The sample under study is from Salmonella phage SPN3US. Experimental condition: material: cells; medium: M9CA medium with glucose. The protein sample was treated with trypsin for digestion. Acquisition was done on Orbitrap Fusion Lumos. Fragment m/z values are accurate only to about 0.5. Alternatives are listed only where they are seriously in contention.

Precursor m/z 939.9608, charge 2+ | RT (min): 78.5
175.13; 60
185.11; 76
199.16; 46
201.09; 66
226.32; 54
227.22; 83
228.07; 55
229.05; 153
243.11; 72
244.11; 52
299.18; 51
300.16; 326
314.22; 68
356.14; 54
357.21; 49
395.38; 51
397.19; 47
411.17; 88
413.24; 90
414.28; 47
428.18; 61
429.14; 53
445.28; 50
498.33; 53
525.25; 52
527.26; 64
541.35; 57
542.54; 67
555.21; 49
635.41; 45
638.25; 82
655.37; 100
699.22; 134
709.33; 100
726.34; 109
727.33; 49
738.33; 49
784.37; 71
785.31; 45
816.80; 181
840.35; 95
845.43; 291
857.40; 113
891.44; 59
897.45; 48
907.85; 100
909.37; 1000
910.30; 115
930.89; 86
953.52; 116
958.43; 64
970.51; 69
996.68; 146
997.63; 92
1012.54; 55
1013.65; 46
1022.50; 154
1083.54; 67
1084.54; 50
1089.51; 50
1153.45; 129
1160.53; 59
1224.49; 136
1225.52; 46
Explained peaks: 201.09: a2 | 229.05: b2 | 300.16: b3 | 413.24: b4 | 527.26: b5 | 555.21: y4 | 638.25: b6-NH3 | 655.37: b6 | 699.22: y6 | 709.33: b7-NH3 | 726.34: b7 | 727.33: b7 isotope | 840.35: b8-NH3 | 857.40: b8 | 891.44: y8-H2O | 909.37: y8 | 910.30: y8 isotope | 930.89: precursor-H2O++ | 953.52: b9-NH3 | 970.51: b9 | 1022.50: y9 | 1153.45: y10 | 1224.49: y11 | 1225.52: y11 isotope
Candidates:
1. DLALNQAMIPLGSC[+57.0215]TM[+15.9949]K 0.99
Modifications: carbamidomethylation on C14 and oxidation on M16; Explained intensity: 55%